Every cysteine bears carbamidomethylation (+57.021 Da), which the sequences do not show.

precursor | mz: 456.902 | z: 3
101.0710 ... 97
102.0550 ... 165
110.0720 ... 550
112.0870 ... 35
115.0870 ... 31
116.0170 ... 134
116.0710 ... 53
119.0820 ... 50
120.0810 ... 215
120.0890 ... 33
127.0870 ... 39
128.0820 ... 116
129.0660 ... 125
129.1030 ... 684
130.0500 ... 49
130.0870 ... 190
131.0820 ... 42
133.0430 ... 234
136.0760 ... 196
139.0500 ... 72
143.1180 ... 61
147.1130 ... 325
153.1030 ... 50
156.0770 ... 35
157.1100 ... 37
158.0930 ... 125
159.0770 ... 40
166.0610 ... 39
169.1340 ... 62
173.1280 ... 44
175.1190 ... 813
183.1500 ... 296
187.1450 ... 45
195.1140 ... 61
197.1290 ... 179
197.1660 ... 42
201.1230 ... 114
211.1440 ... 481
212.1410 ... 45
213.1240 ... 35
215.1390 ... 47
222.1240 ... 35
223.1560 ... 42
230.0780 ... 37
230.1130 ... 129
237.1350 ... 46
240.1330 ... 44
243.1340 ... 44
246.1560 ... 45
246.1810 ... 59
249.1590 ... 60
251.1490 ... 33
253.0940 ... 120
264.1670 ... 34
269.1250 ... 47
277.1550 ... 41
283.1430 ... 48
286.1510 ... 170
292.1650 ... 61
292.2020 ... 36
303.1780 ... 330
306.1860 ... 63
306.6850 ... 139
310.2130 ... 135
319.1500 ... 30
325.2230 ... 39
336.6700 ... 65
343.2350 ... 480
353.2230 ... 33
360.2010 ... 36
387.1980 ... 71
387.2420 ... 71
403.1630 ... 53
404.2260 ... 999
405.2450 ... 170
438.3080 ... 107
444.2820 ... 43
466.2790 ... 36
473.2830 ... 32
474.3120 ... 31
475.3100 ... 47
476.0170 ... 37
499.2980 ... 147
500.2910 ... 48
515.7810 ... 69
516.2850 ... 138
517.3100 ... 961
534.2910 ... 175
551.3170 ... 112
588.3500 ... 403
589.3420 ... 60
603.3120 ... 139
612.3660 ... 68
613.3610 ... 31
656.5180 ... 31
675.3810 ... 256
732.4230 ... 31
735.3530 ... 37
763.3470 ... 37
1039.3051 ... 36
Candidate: KYLECSALTQR (99%)
Modifications: only the fixed ones | Formula: C58H97N17O19S | Share of listed intensity explained: 45% | Backbone bonds with an ion: 9 of 10 | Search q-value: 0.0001 | Source protein: Small GTPase RAC (rac-1, Q7RW05)
Fragment assignments: y(3) (404.23), y(4) (517.31), y(1) (175.12), y(5) (588.35), y(2) (303.18), y(6) (675.38), imm. C(cam) (133.04), imm. Y (136.08), b(4) (534.29), y(2)-NH3 (286.15), b(3) (405.25), imm. E (102.06), y(4)-H2O (499.30), b(4)-H2O (516.29), y(1)-NH3 (158.09), imm. Q (101.07), y(3)-NH3 (387.20), b(3)-H2O (387.24), b(2) (292.17), internal LEC (403.16), y(4)-NH3 (500.29), b(6)-H2O (763.35), y(1)-H2O (157.11), imm. R-NH3 (112.09), a(2) (264.17)

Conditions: The sample was prepared from Neurospora crassa. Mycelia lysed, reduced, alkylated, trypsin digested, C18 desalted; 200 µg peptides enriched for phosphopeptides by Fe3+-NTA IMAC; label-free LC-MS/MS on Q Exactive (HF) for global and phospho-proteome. Sample details: strain: FGSC 2489; genotype: wild type; medium: Vogel's salts, pre-grown on 2% sucrose; treatment: D-galacturonic acid + L-rhamnose; dose: 1 mM each; time: 2 minute. Proteins were digested with trypsin.